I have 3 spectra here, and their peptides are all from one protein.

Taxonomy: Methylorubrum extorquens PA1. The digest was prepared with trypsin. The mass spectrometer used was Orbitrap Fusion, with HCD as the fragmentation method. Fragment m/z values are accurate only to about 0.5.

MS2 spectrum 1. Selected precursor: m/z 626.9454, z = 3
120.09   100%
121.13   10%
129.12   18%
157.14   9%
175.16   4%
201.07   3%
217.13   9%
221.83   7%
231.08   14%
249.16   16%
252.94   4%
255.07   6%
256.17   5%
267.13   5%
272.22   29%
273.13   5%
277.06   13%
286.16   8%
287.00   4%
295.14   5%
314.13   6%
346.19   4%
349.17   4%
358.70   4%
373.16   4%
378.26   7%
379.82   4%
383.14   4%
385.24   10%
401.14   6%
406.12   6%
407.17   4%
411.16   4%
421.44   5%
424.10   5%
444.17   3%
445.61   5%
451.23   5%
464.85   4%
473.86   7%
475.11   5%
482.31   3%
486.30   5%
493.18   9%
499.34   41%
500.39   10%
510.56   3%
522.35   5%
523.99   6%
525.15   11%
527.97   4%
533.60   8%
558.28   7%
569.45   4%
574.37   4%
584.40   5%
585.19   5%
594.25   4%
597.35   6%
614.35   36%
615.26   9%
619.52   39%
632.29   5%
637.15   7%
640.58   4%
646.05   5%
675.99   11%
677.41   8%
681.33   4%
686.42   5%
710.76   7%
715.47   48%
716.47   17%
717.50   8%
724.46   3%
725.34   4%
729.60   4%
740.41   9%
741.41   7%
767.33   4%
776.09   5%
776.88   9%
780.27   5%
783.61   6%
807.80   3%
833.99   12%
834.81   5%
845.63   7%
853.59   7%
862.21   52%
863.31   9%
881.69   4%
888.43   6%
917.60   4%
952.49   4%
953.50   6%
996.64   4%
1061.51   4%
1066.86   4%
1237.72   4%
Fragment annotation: {"Imm-F": 120.09, "y1-H2O": 157.14, "y1": 175.16, "a2": 249.16, "y2": 272.22, "b2": 277.06, "y3": 385.24, "y4": 499.34, "y4 iso1": 500.39, "y5": 614.35, "y5 iso1": 615.26, "b5": 686.42, "y6": 715.47, "y6 iso1": 716.47}
First choice: EFFFDDDTFTDNLPR
Confidence in the match: confident

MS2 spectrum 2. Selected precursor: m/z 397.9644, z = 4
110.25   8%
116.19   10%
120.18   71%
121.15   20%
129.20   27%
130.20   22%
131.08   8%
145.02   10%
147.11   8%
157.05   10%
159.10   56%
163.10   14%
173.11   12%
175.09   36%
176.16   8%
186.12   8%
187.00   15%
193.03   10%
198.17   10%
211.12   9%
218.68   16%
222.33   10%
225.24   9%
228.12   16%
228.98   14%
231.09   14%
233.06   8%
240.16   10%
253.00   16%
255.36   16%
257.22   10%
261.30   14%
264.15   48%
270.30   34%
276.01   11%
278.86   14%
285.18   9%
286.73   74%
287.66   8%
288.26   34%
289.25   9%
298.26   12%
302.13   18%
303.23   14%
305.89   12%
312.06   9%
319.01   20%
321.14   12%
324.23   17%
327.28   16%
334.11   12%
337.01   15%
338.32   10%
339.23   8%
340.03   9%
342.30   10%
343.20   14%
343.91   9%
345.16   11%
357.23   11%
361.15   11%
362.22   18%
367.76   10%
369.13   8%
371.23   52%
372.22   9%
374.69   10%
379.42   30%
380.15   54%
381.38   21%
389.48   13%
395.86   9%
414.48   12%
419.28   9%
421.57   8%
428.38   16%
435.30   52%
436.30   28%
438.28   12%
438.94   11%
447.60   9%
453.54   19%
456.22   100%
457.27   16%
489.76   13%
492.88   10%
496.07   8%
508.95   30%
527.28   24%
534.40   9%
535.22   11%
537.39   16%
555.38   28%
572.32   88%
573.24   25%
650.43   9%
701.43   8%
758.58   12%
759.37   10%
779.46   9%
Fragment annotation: {"Imm-F": 120.18, "Imm-W": 159.10, "y1": 175.09, "b2": 270.30, "y4++": 286.73, "y2": 288.26, "a3": 371.23, "y3": 435.30, "b4-H2O": 438.28, "b4": 456.22, "b4 iso1": 457.27, "b5-H2O": 537.39, "b5": 555.38, "y4": 572.32, "y4 iso1": 573.24}
First choice: LREGVEFWHFLR
Confidence in the match: confident

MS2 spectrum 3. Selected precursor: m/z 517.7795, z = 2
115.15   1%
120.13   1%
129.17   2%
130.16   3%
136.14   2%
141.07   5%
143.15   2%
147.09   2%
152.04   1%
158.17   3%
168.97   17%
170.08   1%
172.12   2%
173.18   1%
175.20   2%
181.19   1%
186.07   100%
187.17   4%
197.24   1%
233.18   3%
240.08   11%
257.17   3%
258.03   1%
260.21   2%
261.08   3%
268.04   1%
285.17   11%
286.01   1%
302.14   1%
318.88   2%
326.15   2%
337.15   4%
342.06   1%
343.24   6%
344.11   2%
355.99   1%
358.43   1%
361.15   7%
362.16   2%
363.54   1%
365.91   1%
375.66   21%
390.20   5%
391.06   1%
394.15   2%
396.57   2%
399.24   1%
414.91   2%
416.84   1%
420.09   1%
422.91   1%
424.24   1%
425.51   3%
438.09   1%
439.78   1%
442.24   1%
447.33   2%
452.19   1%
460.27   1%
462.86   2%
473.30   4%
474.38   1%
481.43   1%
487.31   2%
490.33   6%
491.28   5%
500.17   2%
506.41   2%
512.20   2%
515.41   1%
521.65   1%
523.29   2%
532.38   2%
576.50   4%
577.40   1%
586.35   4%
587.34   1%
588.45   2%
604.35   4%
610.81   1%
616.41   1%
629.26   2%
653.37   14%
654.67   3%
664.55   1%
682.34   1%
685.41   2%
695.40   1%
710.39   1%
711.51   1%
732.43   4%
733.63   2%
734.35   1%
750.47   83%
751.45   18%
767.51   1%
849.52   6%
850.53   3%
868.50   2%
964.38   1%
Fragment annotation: {"y1-H2O": 129.17, "y1-NH3": 130.16, "Imm-Y": 136.14, "a2": 158.17, "b2-NH3": 168.97, "b2": 186.07, "a3": 257.17, "b3": 285.17, "y3-H2O": 343.24, "y3": 361.15, "y3 iso1": 362.16, "y6++": 375.66, "y4": 490.33, "y5": 653.37, "y6-H2O": 732.43, "y6": 750.47, "y6 iso1": 751.45, "y7": 849.52, "y7 iso1": 850.53}
First choice: ANVPYETLK
Confidence in the match: confident

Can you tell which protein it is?
Hopanoid biosynthesis associated radical SAM protein HpnJ (hpnJ, A0A1S1P5S0).

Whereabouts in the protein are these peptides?
EFFFDDDTFTDNLPR (248-262), ANVPYETLK (283-291), LREGVEFWHFLR (457-468).

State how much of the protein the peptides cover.
Sequence coverage is 8% (36 of 474 residues).